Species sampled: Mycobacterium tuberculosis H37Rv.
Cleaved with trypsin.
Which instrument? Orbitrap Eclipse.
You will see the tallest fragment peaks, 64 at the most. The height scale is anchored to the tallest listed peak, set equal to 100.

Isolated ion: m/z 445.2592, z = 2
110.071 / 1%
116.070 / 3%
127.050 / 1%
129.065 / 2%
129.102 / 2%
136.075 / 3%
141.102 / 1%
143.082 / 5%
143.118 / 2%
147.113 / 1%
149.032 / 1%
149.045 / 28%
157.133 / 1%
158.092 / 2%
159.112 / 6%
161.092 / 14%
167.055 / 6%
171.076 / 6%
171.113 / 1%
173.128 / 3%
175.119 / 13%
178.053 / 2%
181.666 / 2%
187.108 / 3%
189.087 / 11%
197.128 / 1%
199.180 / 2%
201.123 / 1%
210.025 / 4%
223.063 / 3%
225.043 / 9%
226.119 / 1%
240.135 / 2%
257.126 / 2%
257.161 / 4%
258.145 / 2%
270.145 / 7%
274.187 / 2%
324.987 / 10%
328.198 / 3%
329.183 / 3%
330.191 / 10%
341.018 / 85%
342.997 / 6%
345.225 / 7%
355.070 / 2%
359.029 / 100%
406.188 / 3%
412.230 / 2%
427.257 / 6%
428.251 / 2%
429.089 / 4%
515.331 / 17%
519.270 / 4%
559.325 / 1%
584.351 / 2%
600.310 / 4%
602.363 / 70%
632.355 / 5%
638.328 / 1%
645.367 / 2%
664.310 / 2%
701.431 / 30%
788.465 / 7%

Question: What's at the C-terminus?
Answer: R, that is, arginine.

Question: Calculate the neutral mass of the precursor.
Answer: 888.504 Da [(m/z − 1.00728) × 2].

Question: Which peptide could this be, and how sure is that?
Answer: TSVSAVAVR [0.99]

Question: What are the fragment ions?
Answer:
y1-NH3	158.09
a2	161.09
b2-H2O	171.08
y1	175.12
b2	189.09
VSA-H2O internal	240.14
y2-NH3	257.16
VSA internal	258.15
b3-H2O	270.15
y2	274.19
y3-NH3	328.20
SAVA internal	329.18
y3	345.23
y5	515.33
y6-H2O	584.35
y6	602.36
y7	701.43
y8	788.47

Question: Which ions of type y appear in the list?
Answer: y1, y2, y3, y5, y6, y7 and y8.

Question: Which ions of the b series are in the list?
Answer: b2.